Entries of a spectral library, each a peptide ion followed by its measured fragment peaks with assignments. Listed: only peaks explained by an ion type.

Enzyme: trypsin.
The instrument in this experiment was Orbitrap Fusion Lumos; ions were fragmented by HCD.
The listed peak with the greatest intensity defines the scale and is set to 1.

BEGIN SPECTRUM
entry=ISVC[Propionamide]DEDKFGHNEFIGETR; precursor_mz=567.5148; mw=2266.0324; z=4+
Ion m/z	RelativeIntensity	annotation
173.128	0.24	a2
175.119	0.34	y1
201.123	0.21	b2
276.166	0.33	y2
282.182	0.19	b3-H2O
462.231	0.57	y4
575.312	0.48	y5
656.623	0.65	y16+++
656.956	0.98	y16+++ 13C
689.645	0.38	y17+++
718.655	0.40	y18+++
718.990	0.98	y18+++ 13C
722.383	0.45	y6
851.424	0.27	y7
897.408	0.65	y15++
965.468	0.26	y8
984.428	1.00	y16++
END SPECTRUM
Chance of being right: 90%